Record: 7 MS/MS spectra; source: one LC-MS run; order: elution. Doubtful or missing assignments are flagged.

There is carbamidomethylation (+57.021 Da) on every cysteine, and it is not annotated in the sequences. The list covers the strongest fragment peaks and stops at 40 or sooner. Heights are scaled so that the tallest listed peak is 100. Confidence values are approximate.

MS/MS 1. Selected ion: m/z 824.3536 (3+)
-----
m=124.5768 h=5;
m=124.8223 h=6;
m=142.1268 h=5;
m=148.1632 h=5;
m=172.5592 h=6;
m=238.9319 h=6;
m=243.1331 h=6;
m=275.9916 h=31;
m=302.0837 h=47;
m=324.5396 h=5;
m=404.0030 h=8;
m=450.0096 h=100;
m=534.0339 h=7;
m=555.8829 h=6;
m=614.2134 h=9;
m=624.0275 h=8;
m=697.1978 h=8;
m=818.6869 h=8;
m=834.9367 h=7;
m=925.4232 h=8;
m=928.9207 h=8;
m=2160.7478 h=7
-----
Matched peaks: 614.2134 b(5)+, 925.4232 y(9)+, 928.9207 y(17)++
Likeliest peptide: ESMEHPRPYSESDSSDSLSSSR as its M+1 isotope (60%)

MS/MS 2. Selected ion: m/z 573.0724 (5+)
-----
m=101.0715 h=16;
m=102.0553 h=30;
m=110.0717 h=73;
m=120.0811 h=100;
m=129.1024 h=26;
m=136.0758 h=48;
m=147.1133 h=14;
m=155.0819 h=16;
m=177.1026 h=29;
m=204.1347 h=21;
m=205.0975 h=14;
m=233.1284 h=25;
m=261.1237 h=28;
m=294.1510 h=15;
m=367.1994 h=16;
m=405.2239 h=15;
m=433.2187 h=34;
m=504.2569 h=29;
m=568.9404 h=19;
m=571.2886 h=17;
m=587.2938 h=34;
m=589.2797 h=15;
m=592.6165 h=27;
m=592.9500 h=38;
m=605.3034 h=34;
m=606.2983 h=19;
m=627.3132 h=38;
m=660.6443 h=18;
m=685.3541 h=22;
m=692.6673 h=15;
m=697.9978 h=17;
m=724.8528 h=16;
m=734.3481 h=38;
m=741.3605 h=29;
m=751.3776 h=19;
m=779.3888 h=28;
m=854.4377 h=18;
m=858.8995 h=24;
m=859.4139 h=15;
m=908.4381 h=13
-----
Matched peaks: 101.0715 Q immonium, 102.0553 a(1)+, 110.0717 H immonium, 120.0811 F immonium, 129.1024 y(1)-H2O+, 136.0758 Y immonium, 147.1133 y(1)+, 177.1026 int GF-CO, 204.1347 y(2)+, 205.0975 int GF, 233.1284 int PY-CO, 261.1237 int PY, 367.1994 y(3)+, 433.2187 b(4)-H2O+, 504.2569 b(5)-H2O+, 568.9404 y(15)+++, 592.6165 y(16)+++, 592.9500 y(16)+++ iso1, 605.3034 b(6)-H2O+, 627.3132 y(5)+, 660.6443 y(18)+++, 685.3541 y(12)++, 734.3481 b(7)-H2O+, 741.3605 y(6)+, 779.3888 y(14)++, 854.4377 y(7)+
Likeliest peptide: EAIHATEQGFAM[Oxidation]GMHGALHINPYYGK as its M+2 isotope (80%); EAIHATEQGFAMGM[Oxidation]HGALHINPYYGK as its M+2 isotope (5%)

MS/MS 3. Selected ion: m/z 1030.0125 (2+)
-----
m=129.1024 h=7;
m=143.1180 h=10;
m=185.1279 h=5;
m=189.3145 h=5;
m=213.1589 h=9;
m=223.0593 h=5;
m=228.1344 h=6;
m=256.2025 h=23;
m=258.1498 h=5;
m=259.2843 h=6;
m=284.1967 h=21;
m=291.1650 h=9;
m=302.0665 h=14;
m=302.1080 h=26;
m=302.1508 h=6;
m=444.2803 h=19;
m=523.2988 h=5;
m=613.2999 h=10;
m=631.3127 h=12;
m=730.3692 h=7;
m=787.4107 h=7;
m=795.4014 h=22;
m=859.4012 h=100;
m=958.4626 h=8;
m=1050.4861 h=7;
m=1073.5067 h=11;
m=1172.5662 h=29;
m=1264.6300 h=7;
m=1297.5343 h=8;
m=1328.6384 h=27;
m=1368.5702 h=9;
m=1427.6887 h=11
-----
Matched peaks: 213.1589 b(2)+, 613.2999 b(6)-H2O+, 631.3127 b(6)+, 730.3692 b(7)+, 787.4107 b(8)+, 795.4014 y(7)-CH4SO+, 859.4012 y(7)+, 958.4626 y(8)+, 1073.5067 y(9)+, 1172.5662 y(10)+, 1328.6384 y(12)+
Likeliest peptide: VIMASEVGVVDVPPEDVM[Oxidation]R as its M+1 isotope (90%)

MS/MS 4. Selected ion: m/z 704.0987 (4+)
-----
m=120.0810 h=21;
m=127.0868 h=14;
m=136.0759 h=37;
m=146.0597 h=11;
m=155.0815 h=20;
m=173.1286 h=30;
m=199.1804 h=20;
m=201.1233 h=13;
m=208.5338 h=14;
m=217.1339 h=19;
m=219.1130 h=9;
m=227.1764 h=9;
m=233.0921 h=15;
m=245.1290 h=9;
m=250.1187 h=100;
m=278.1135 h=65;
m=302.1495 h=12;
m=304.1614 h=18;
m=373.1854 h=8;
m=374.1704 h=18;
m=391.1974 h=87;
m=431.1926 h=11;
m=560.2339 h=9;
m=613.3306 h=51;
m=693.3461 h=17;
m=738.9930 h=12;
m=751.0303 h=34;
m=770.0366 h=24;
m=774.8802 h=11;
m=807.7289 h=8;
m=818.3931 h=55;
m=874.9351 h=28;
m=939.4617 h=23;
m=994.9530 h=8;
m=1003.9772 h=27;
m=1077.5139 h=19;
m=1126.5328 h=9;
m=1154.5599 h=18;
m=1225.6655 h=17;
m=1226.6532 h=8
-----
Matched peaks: 120.0810 F immonium, 127.0868 int GP-CO, 136.0759 Y immonium, 155.0815 int GP, 173.1286 int IS-CO, 199.1804 int LL-CO, 201.1233 int IS, 217.1339 int PF-CO, 227.1764 int LL, 245.1290 int PF, 250.1187 a(2)+, 278.1135 b(2)+, 302.1495 int GPF, 304.1614 y(2)+, 373.1854 b(3)-H2O+, 374.1704 b(3)-NH3+, 391.1974 b(3)+, 431.1926 int GPFE, 613.3306 y(10)++, 693.3461 y(11)++, 751.0303 y(18)+++, 770.0366 y(19)+++, 774.8802 y(12)++, 807.7289 y(20)+++, 818.3931 y(13)++, 874.9351 y(14)++, 939.4617 y(15)++, 1003.9772 y(16)++, 1077.5139 y(17)++, 1154.5599 y(19)++
Likeliest peptide: NYLLGPFEEISYCPPKENVKEER as its M+2 isotope (99%)

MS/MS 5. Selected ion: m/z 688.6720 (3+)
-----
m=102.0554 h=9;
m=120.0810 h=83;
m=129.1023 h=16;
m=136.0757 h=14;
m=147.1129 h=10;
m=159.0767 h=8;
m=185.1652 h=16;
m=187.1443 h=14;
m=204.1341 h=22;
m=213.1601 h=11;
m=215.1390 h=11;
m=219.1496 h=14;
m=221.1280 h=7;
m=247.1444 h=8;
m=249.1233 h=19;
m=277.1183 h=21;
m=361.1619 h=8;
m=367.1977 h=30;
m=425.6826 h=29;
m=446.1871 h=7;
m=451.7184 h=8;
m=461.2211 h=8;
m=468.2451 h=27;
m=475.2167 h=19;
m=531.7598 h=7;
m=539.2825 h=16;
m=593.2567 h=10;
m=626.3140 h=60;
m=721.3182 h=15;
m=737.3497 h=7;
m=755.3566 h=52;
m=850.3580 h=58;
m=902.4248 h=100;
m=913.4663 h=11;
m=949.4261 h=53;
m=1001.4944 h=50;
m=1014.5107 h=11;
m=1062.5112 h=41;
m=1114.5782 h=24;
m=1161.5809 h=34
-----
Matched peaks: 102.0554 E immonium, 120.0810 F immonium, 129.1023 y(1)-H2O+, 136.0757 Y immonium, 147.1129 y(1)+, 159.0767 int SA, 185.1652 int VL-CO, 204.1341 y(2)+, 213.1601 int VL, 219.1496 int VF-CO, 247.1444 int VF, 249.1233 int FE-CO, 277.1183 int FE, 361.1619 b(6)++, 367.1977 y(3)+, 425.6826 b(7)++, 446.1871 b(4)+, 451.7184 y(8)++, 468.2451 y(4)+, 475.2167 b(8)++, 531.7598 b(9)++, 539.2825 y(5)+, 593.2567 b(5)+, 626.3140 y(6)+, 721.3182 b(6)+, 737.3497 y(7)-H2O+, 755.3566 y(7)+, 850.3580 b(7)+, 902.4248 y(8)+, 949.4261 b(8)+, 1001.4944 y(9)+, 1062.5112 b(9)+, 1114.5782 y(10)+, 1161.5809 b(10)+
Likeliest peptide: DKSDFQEVLVFESATYGK as its M+1 isotope (99%)

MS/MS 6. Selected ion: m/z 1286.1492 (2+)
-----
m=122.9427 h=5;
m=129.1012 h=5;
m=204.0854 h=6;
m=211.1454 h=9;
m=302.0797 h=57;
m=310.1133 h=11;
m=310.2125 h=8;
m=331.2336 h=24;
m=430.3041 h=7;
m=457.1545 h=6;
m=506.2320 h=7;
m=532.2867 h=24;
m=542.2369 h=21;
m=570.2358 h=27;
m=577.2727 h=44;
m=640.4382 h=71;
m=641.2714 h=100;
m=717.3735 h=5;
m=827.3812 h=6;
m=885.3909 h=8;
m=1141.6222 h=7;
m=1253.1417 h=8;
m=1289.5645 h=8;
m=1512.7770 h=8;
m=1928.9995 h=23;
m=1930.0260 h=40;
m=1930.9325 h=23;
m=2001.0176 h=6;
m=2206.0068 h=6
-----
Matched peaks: 129.1012 y(1)-H2O+, 211.1454 int PL, 310.1133 b(3)+, 310.2125 int PLV, 331.2336 y(3)+, 430.3041 y(4)+, 457.1545 b(4)+, 506.2320 b(5)-CH4SO+, 542.2369 a(5)+, 570.2358 b(5)+, 577.2727 b(6)-CH4SO+, 640.4382 y(6)+, 641.2714 b(6)+, 885.3909 b(8)+, 1253.1417 precursor-CH4SO++, 1512.7770 y(14)+, 1928.9995 y(18)+
Likeliest peptide: GHDM[Oxidation]LAPFTAGWQSADLDPLVIAK as its M+2 isotope (90%)

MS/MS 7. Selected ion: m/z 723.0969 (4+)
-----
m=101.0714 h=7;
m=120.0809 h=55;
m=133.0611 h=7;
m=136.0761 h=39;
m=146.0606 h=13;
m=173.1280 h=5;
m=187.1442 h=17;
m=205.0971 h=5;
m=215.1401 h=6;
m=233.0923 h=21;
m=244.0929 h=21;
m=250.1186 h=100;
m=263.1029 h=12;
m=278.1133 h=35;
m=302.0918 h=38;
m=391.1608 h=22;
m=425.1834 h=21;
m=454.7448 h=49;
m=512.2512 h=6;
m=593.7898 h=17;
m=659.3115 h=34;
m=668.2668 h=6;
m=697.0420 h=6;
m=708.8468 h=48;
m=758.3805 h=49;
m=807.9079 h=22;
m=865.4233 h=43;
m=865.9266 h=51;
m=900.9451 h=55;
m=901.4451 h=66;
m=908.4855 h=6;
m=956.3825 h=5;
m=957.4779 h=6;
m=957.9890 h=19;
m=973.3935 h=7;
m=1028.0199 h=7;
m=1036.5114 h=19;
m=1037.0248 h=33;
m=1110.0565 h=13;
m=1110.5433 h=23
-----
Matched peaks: 101.0714 Q immonium, 120.0809 F immonium, 136.0761 Y immonium, 187.1442 int TI-CO, 205.0971 int FG, 215.1401 int TI, 244.0929 int DQ, 250.1186 a(2)+, 263.1029 int FD, 278.1133 b(2)+, 391.1608 int FDQ, 425.1834 b(3)+, 454.7448 y(7)++, 512.2512 y(8)++, 593.7898 y(9)++, 659.3115 y(10)++, 668.2668 b(5)+, 708.8468 y(11)++, 758.3805 y(12)++, 807.9079 y(13)++, 865.4233 y(14)++, 865.9266 y(14)++ iso1, 900.9451 y(15)++, 901.4451 y(15)++ iso1, 908.4855 y(7)+, 956.3825 b(8)-NH3+, 957.4779 y(16)++, 973.3935 b(8)+, 1028.0199 y(18)-NH3++, 1036.5114 y(18)++, 1110.0565 y(19)++
Likeliest peptide: NYFDQFGTIADVVVMYDHNTQRPR as its M+3 isotope (98%)

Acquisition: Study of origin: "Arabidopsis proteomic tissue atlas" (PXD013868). The sample under study is from Arabidopsis thaliana. Digestion was done with trypsin. The mass spectrometer used was Q Exactive HF, with HCD as the fragmentation method.